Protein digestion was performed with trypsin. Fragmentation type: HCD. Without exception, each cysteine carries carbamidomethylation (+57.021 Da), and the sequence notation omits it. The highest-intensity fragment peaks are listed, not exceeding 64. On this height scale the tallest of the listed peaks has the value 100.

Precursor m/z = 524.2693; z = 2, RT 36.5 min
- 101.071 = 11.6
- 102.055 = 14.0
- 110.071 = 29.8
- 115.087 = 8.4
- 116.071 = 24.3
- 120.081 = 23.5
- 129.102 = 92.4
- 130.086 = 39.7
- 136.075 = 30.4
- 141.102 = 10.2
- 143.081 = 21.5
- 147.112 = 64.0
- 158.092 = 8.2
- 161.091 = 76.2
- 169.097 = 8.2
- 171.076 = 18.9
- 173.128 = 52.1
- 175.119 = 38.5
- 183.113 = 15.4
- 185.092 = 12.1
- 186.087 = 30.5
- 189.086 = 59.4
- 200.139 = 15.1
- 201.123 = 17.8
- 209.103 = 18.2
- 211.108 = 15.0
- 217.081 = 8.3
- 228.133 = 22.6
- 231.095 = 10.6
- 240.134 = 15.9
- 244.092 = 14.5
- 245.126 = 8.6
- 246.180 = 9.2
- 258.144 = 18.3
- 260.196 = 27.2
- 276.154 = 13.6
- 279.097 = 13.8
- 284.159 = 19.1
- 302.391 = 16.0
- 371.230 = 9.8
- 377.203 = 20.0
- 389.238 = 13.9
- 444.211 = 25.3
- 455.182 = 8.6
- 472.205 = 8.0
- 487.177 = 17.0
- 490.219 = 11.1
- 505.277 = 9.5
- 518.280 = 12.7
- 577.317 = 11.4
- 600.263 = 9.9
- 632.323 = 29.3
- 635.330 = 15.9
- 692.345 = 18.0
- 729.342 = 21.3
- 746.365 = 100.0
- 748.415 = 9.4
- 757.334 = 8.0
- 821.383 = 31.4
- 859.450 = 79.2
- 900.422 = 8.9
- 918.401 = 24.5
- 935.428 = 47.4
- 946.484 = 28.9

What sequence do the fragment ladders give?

The 2+ precursor ion, m/z 524.2693, has neutral mass 1046.524 Da.

y ladder (C-terminus first), start = water + proton (19.018):
y1 147.112: +128.094 = K
y2 260.196: +113.084 = L/I
y3 389.238: +129.042 = E
y4 518.280: +129.042 = E
y5 632.323: +114.043 = N
y6 746.365: +114.042 = N
y7 859.450: +113.085 = L/I
y8 946.484: +87.034 = S
Last y ion to MH+: 101.05 = T

The spectrum matches TSLNNEELK, whose calculated mass is 1046.524 Da. The mass differences alone cannot distinguish L from I.

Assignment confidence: secure
What each peak is: 147.112 = y1 | 260.196 = y2 | 389.238 = y3 | 518.280 = y4 | 632.323 = y5 | 746.365 = y6 | 859.450 = y7 | 946.484 = y8 | 189.086 = b2 | 129.102 = y1-18 | 130.086 = y1-17 | 371.230 = y3-18 | 729.342 = y6-17 | 171.076 = b2-18 | 284.159 = b3-18 | 161.091 = a2 | 487.177 = int(NNEE) | 102.055 = immonium E